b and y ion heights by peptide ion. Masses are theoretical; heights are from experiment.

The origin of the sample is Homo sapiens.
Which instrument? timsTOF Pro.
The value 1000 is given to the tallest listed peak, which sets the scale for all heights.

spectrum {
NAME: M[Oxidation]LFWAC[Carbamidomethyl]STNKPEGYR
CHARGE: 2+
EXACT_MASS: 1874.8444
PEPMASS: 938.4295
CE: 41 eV
#m/z (Th)	rel_int	annotation
261.127	367	b2
395.204	767	y3
408.195	767	b3
594.274	433	b4
621.299	1000	y5
665.312	533	b5
749.394	983	y6
912.374	200	b7
1051.517	667	y9
1211.547	417	y10
1282.584	217	y11
1468.664	350	y12
1615.732	367	y13
}

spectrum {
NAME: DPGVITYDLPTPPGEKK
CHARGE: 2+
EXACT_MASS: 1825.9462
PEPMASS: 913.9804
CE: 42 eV
#m/z (Th)	rel_int	annotation
213.087	759	b2
270.108	685	b3
275.208	491	y2
369.177	537	b4
461.272	241	y4
482.261	306	b5
558.325	657	y5
583.309	611	b6
655.377	1000	y6
746.372	194	b7
756.425	111	y7
853.478	546	y8
861.399	204	b8
966.562	491	y9
974.483	509	b9
1081.589	93	y10
1172.583	380	b11
1244.652	185	y11
1345.700	621	y12
1458.784	565	y13
}

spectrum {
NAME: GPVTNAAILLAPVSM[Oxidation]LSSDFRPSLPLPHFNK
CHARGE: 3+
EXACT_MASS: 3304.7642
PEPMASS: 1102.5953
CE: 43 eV
#m/z (Th)	rel_int	annotation
254.150	364	b3
355.198	326	b4
408.224	310	y3
469.241	139	b5
483.282	396	y8^2+
540.278	502	b6
545.283	267	y4
611.315	348	b7
642.336	112	y5
724.399	374	b8
837.483	262	b9
950.567	235	b10
1001.514	155	y17^2+
1021.604	502	b11
1045.030	342	y18^2+
1094.565	289	y19^2+
1143.091	1000	y20^2+
1178.609	433	y21^2+
1235.152	59	y22^2+
1291.694	155	y23^2+
1348.236	251	y24^2+
1383.754	471	y25^2+
1419.273	53	y26^2+
1476.294	112	y27^2+
1526.818	182	y28^2+
}

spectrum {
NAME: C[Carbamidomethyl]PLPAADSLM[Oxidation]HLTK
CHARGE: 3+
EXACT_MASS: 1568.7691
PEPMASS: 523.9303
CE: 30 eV
#m/z (Th)	rel_int	annotation
371.175	723	b3
468.228	378	b4
498.303	412	y4
516.263	635	y9^2+
539.265	331	b5
551.782	554	y10^2+
600.308	1000	y11^2+
610.302	412	b6
645.339	473	y5
705.376	297	y13^2+
725.329	81	b7
758.423	385	y6
812.361	419	b8
845.455	358	y7
960.482	304	y8
1102.556	169	y10
1199.609	142	y11
}

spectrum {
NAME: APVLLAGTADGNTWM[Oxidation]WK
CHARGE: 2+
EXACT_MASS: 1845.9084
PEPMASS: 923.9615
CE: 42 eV
#m/z (Th)	rel_int	annotation
268.166	875	b3
381.250	764	b4
480.228	750	y3
494.334	458	b5
565.371	847	b6
666.307	722	y4
794.477	139	b9
909.504	1000	b10
938.419	139	y7
1053.446	347	y8
1124.483	736	y9
1225.531	444	y10
1282.552	486	y11
1353.589	514	y12
}

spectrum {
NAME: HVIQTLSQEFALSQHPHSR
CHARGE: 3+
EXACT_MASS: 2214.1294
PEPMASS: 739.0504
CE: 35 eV
#m/z (Th)	rel_int	annotation
237.135	471	b2
262.151	339	y2
346.708	313	b6^2+
350.219	300	b3
390.224	330	b7^2+
399.210	300	y3
424.710	485	y7^2+
454.253	256	b8^2+
478.277	440	b4
481.252	485	y8^2+
496.263	1000	y4
516.770	454	y9^2+
518.775	555	b9^2+
579.325	278	b5
590.305	396	y10^2+
592.309	330	b10^2+
627.828	260	b11^2+
633.322	269	y5
654.826	366	y11^2+
684.370	273	b12^2+
692.409	542	b6
718.855	234	y12^2+
727.886	308	b13^2+
761.380	454	y6
762.371	555	y13^2+
779.441	335	b7
818.913	357	y14^2+
848.412	498	y7
860.444	189	b15^2+
869.437	44	y15^2+
907.500	198	b8
933.466	370	y16^2+
961.496	225	y8
990.008	308	y17^2+
1021.016	216	b18^2+
1032.533	106	y9
1036.542	273	b9
1039.542	339	y18^2+
1179.602	53	y10
1183.611	203	b10
1254.648	93	b11
1308.644	62	y11
1367.732	48	b12
1454.764	185	b13
1523.735	110	y13
1582.822	211	b14
}

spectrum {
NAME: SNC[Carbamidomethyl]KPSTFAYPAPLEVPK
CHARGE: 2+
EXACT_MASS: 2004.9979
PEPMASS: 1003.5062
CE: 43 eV
#m/z (Th)	rel_int	annotation
244.166	1000	y2
343.234	580	y3
362.113	505	b3
472.277	299	y4
490.208	598	b4
585.361	93	y5
587.261	187	b5
674.293	355	b6
682.413	570	y6
775.340	636	b7
850.503	682	y8
922.409	673	b8
993.446	888	b9
1013.567	402	y9
1084.604	271	y10
1156.509	112	b10
1231.672	346	y11
1324.599	206	b12
1516.805	598	y14
1663.778	448	b15
}

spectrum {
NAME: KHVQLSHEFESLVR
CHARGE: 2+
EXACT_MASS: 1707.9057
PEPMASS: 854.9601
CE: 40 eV
#m/z (Th)	rel_int	annotation
266.161	472	b2
274.187	434	y2
365.230	1000	b3
474.303	868	y4
493.288	651	b4
603.346	576	y5
606.372	462	b5
693.404	358	b6
750.414	877	y6
830.463	604	b7
879.457	519	y7
959.506	358	b8
1016.516	377	y8
1103.548	708	y9
1216.632	104	y10
1235.617	415	b10
1344.691	434	y11
1443.759	387	y12
}

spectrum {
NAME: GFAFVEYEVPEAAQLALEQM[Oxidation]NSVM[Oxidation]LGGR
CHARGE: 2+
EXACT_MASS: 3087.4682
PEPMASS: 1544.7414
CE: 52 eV
#m/z (Th)	rel_int	annotation
289.162	461	y3
423.203	402	b4
522.271	284	b5
549.281	118	y5
651.314	353	b6
735.382	392	y7
814.377	353	b7
849.425	441	y8
943.420	451	b8
996.460	206	y9
1042.488	1000	b9
1124.519	225	y10
1339.620	108	b12
1410.658	245	b13
1437.682	520	y13
}